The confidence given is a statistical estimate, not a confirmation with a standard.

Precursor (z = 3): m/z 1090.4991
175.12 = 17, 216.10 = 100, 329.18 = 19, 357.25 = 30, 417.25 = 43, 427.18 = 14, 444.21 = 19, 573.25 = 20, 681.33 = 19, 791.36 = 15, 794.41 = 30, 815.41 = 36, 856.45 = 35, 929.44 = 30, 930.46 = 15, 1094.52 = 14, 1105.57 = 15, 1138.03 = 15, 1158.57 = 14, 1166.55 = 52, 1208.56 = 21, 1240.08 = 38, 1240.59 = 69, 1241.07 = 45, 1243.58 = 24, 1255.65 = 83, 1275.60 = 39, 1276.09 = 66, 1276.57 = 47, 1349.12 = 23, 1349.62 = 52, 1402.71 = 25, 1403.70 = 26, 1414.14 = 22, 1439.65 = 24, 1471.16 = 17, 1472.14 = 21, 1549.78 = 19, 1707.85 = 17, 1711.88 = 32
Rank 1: TNLDEFAM[+15.9949]GSSTEYSAFFPTKNPWDLER (confidence 0.99)
Matched intensity: 59% | Cleavages seen: 17 of 27 | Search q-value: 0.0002 | From protein: Glutamyl-tRNA(Gln) amidotransferase subunit A (gatA, O66610) | Order not shown by the fragments: T1-N2, F6-A7, S11-Y14, S15-A16, P19-K21, W24-D25, L26-E27
Fragment ions:
y1+	175.12
b2+	216.10
b3+	329.18
y3+	417.25
b4-NH3+	427.18
b4+	444.21
b5+	573.25
b7+	791.36
y6+	815.41
y7+	929.44
y18++	1094.52
y19++	1138.03
y20++	1166.55
y21++	1240.08
y10+	1255.65
b23++	1276.57
y23++	1349.12
y23++ isotope	1349.62
y11+	1402.71
y11+ isotope	1403.70
y25++	1471.16
y12+	1549.78
y14+	1707.85

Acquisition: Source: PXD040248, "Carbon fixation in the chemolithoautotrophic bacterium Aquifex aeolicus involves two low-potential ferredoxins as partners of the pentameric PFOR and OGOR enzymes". Species: Aquifex aeolicus. Recorded for this sample: strain: VF5; material: cells; medium: SME mineral medium with H2/CO2 and thiosulfate; time: late exponential phase; extract: soluble fraction. The sample was digested using trypsin. Mass spectrometer Q Exactive, fragmentation HCD.